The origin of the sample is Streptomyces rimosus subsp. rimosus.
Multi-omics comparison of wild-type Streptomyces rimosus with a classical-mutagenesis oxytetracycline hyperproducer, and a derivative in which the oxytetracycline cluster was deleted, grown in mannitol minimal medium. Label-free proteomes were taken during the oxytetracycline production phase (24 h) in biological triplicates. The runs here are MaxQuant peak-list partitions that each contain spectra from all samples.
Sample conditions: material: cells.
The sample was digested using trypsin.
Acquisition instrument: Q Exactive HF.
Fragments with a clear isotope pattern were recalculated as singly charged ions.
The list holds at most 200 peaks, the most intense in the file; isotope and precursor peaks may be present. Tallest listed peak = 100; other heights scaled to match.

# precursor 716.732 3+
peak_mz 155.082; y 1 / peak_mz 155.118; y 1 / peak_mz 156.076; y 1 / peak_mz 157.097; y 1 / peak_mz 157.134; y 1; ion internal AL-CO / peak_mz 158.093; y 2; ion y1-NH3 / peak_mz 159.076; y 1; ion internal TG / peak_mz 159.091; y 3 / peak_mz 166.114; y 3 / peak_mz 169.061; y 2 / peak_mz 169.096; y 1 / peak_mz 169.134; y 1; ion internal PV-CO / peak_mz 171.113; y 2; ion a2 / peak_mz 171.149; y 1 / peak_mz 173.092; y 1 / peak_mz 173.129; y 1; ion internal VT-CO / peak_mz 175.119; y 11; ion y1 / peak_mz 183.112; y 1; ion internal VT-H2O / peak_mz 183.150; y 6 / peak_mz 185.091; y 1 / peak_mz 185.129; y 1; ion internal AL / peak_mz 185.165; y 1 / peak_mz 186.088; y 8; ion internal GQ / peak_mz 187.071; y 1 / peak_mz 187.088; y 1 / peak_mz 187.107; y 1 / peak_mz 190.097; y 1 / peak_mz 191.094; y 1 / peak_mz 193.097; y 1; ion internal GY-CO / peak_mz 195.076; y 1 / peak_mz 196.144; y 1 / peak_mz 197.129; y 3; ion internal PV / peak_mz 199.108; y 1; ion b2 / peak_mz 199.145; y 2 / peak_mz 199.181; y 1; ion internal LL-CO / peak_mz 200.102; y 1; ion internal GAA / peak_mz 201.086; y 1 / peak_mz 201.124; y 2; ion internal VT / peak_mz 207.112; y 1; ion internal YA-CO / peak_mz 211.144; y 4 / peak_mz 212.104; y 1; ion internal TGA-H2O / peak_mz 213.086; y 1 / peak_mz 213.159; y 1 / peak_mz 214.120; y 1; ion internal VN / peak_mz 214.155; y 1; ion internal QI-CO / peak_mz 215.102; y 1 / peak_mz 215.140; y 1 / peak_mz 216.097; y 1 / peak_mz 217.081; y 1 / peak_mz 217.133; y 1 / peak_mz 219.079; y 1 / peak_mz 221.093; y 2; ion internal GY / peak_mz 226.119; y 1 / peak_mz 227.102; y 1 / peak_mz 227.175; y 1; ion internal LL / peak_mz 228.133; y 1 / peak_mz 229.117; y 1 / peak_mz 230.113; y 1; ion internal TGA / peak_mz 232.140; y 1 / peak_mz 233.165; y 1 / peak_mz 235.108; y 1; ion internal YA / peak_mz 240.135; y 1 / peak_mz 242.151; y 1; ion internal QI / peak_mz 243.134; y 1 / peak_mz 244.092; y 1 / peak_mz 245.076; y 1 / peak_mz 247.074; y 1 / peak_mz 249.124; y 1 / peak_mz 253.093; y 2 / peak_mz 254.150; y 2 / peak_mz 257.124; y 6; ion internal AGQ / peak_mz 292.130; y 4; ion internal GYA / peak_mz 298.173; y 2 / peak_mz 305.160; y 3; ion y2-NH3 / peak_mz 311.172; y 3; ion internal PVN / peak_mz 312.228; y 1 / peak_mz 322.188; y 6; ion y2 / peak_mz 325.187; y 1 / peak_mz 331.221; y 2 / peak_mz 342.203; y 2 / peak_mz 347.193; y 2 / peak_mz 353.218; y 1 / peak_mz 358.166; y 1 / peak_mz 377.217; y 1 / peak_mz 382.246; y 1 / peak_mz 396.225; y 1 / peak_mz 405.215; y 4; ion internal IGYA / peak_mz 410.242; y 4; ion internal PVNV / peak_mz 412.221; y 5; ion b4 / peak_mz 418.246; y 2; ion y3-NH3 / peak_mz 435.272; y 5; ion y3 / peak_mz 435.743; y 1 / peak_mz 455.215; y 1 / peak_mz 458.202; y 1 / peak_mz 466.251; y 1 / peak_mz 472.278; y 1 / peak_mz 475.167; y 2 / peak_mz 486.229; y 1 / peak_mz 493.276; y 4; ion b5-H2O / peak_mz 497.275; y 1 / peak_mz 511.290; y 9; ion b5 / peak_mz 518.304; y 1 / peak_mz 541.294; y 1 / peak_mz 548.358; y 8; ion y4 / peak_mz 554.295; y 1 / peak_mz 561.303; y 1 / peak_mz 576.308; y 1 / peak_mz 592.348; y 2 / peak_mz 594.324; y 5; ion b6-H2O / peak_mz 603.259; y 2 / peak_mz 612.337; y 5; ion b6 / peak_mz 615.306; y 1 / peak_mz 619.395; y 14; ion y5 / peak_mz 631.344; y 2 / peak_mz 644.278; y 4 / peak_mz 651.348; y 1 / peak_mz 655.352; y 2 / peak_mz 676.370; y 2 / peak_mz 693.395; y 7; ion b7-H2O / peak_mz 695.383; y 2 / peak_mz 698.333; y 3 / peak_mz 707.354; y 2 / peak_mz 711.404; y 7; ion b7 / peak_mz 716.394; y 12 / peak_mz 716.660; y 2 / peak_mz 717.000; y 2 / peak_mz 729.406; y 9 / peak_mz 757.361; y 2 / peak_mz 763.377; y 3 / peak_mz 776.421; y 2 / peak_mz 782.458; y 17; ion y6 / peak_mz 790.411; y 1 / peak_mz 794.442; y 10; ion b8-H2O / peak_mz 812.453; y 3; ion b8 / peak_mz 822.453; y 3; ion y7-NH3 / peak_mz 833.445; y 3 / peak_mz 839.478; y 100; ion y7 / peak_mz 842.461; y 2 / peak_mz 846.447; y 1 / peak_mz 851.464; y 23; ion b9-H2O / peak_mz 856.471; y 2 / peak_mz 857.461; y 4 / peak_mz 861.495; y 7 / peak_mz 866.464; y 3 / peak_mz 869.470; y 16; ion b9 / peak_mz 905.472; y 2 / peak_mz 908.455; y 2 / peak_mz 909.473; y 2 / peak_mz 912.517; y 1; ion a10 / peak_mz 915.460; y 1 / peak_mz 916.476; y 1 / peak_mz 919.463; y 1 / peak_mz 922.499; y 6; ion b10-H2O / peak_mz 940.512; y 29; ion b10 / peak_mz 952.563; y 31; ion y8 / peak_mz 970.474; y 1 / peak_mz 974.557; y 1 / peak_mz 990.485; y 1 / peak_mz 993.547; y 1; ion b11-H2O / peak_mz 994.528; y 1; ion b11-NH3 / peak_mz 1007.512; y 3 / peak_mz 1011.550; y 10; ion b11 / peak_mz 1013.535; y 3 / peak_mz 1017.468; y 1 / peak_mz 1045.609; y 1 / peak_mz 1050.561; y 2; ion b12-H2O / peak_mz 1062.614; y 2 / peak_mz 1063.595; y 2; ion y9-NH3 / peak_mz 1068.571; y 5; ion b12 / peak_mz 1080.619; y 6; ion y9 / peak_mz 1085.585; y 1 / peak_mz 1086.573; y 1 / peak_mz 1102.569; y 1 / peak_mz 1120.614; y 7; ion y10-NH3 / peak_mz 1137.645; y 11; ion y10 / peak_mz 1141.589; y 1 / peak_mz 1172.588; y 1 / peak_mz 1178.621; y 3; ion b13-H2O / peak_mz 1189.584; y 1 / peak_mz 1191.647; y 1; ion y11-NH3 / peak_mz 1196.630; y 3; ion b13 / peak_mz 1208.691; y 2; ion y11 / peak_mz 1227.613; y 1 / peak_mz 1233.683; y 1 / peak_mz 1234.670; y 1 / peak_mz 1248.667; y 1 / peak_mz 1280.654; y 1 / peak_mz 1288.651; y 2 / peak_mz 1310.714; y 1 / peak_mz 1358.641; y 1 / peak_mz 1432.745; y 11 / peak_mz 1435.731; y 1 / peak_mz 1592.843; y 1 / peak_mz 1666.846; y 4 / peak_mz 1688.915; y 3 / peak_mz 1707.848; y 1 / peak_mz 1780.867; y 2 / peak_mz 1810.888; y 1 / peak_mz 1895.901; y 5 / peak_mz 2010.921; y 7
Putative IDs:
  TPVNVTVTGAAGQIGYALLFR: 99%
Elemental formula: C98H158N26O28; Theoretical neutral mass: 2147.1739 Da; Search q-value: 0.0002; Organism: Streptomyces rimosus; Observed mass: 2147.174 Da; Residues whose order the peaks leave open: T1-P2, V3-N4